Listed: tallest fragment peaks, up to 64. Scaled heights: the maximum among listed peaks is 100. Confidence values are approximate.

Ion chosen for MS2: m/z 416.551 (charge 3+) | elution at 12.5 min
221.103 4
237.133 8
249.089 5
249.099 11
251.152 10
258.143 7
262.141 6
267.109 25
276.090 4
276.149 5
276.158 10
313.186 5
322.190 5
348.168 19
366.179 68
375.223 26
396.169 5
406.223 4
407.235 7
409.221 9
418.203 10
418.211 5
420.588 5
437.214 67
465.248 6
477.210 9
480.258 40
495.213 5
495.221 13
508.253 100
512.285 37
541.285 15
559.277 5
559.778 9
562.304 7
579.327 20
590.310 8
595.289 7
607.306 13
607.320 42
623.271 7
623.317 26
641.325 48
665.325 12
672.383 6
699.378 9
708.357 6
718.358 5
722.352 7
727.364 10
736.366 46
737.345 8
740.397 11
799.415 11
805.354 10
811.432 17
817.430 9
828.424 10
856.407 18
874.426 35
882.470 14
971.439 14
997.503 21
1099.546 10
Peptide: HLDAAVDHLEK (confident)
Modified residues: none
Matched intensity: 54%
Neutral mass: 1246.631 Da
Explained peaks:
b2	251.152
y2-H2O	258.143
y2	276.158
b3-H2O	348.168
b3	366.179
y7++	406.223
a4	409.221
b4	437.214
int VDHL	465.248
a5	480.258
int DHLE	495.221
b5	508.253
a6	579.327
b6	607.320
y5-H2O	623.317
y5	641.325
b7	722.352
y6	740.397
y7	811.432
y8	882.470
y9	997.503

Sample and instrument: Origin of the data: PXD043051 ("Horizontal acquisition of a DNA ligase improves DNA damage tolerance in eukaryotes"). Organism(s): Adineta vaga. The sample: material: whole animal soluble protein extract. The peptides result from digestion with trypsin. MS used: timsTOF Pro.